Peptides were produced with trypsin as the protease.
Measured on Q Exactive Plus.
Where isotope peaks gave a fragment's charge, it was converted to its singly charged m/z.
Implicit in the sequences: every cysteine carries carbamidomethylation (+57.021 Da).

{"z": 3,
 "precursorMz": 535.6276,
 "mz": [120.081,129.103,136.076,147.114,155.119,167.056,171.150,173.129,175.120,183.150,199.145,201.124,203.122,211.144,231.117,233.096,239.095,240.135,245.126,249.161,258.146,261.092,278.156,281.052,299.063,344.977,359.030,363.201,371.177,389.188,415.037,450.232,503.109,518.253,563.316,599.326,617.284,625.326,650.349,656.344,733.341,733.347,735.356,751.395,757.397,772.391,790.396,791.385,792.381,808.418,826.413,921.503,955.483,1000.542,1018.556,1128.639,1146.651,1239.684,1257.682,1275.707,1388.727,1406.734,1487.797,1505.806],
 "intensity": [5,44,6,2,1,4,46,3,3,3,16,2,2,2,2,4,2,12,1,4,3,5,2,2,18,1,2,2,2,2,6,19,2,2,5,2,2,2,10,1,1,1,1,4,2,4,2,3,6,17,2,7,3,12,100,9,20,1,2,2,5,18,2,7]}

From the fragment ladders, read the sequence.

From precursor m/z 535.6276 and charge 3+, the neutral mass comes to 1603.861 Da.

y ladder as read from the C-terminus, with water plus a proton (19.018) as the base:
y1 175.120: +156.102 = R
y3 363.201: +188.081 = possibly G + M, or S + T
y4 450.232: +87.031 = S
y5 563.316: +113.084 = L/I
y6 650.349: +87.033 = S
y7 751.395: +101.046 = T
y8 808.418: +57.023 = G
y9 921.503: +113.085 = L/I
y10 1018.556: +97.053 = P
y11 1146.651: +128.095 = K
y13 1406.734: +260.083 = possibly E + M
y14 1505.806: +99.072 = V
Remaining mass between the last y ion and MH+: 99.06 = V

The steps fix VV[260.083 Da]KPLGTSLS[188.081 Da]R, where a mass stands for residues that they leave open. I and L are not distinguished.

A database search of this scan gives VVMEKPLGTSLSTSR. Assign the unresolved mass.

Gap 260.083 -> ME (260.083)
Gap 188.081 -> TS (188.080)
Calculated mass 1603.860 Da; observed 1603.861 Da.

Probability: 99%
Peak assignments: 175.120 [y1] | 363.201 [y3] | 450.232 [y4] | 563.316 [y5] | 650.349 [y6] | 751.395 [y7] | 808.418 [y8] | 921.503 [y9] | 1018.556 [y10] | 1146.651 [y11] | 1406.734 [y13] | 1505.806 [y14] | 199.145 [b2] | 245.126 [y2-NH3] | 791.385 [y8-NH3] | 1000.542 [y10-H2O] | 1128.639 [y11-H2O] | 1257.682 [y12-H2O] | 1388.727 [y13-H2O] | 1487.797 [y14-H2O] | 171.150 [a2] | 173.129 [int. SL-CO] | 183.150 [int. PL-CO] | 201.124 [int. SL] | 203.122 [int. VM-CO] | 211.144 [int. PL] | 231.117 [int. VM] | 233.096 [int. ME-CO] | 240.135 [int. EK-H2O] | 258.146 [int. EK] | 261.092 [int. ME] | 371.177 [int. MEK-H2O] | 389.188 [int. MEK]